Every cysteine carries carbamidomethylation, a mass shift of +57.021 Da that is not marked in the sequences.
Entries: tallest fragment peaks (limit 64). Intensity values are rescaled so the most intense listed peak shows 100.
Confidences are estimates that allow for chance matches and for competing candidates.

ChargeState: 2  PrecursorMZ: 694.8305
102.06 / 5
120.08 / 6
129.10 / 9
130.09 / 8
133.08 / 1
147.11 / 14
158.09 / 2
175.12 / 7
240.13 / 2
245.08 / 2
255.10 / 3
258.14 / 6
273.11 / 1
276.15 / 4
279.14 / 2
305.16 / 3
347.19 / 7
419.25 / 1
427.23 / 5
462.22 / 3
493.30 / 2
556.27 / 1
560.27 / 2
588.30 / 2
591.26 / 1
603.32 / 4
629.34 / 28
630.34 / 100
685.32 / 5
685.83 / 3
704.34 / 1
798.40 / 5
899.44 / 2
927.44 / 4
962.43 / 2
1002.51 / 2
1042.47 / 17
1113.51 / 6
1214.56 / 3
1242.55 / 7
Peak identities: [(147.11, "y1"), (276.15, "y2"), (347.19, "y3"), (462.22, "y4"), (591.26, "y5"), (704.34, "y6"), (962.43, "y8"), (427.23, "b3"), (556.27, "b4"), (685.32, "b5"), (798.40, "b6"), (927.44, "b7"), (1042.47, "b8"), (1113.51, "b9"), (1242.55, "b10"), (129.10, "y1-H2O"), (130.09, "y1-NH3"), (258.14, "y2-H2O"), (899.44, "a7"), (1214.56, "a10"), (685.83, "precursor-H2O++"), (102.06, "E immonium")]
Top candidate: (+42.01)-RLDEELEDAEK, probability 75%
Measured neutral mass: 1387.646 Da

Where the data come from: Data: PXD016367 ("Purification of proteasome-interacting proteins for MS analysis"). The sample is from Homo sapiens. Experimental condition: strain: HCT116; material: cells; genotype: PSMD6-EGFP-3xFLAG knock-in (homozygous); treatment: formaldehyde cross-linking 0.2%; extract: anti-FLAG pull-down, FLAG peptide elution. The digesting enzyme was trypsin. Spectra from Q Exactive, fragmentation method HCD.